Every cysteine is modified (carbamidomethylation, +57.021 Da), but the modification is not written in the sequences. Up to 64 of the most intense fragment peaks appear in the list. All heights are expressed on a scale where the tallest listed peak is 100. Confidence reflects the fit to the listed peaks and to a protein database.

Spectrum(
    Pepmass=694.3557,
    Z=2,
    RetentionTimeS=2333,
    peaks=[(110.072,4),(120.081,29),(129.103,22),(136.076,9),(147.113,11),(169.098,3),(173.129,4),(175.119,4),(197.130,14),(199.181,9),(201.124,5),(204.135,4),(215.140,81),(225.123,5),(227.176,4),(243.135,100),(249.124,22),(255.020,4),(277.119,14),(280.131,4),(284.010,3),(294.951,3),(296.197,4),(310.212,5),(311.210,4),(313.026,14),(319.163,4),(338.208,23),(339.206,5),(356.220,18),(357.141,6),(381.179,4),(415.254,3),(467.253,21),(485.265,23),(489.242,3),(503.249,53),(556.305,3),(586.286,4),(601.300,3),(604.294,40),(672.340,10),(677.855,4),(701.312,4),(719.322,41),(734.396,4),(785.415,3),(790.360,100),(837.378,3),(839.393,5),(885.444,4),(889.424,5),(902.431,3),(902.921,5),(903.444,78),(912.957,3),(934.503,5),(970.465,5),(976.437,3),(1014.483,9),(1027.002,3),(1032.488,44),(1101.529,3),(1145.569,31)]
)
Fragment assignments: 147.113 [y(1)] | 319.163 [y(3)] | 503.249 [y(5)] | 604.294 [y(6)] | 719.322 [y(7)] | 790.360 [y(8)] | 903.444 [y(9)] | 1032.488 [y(10)] | 1145.569 [y(11)] | 243.135 [b(2)] | 356.220 [b(3)] | 485.265 [b(4)] | 129.103 [y(1)-H2O] | 586.286 [y(6)-H2O] | 701.312 [y(7)-H2O] | 1014.483 [y(10)-H2O] | 225.123 [b(2)-H2O] | 338.208 [b(3)-H2O] | 467.253 [b(4)-H2O] | 215.140 [a(2)] | 199.181 [IL-CO internal] | 227.176 [IL internal] | 357.141 [PSGD internal]
Rank 1: EILEIADTPSGDK
Match probability: 99%
Alternative assignments: none close
Chemical formula: C59H98N14O24
Theoretical neutral mass: 1386.6878 Da
Intensity explained: 75%
Protein: Annexin A6 (ANXA6, P08133)
Position in protein: 528-540
Precursor neutral mass: 1386.697 Da
Residues the ladder does not order: E1-I2, P9-S10, G11-D12

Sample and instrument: The biological material was derived from Homo sapiens. Tandem mass spectra were obtained by HCD.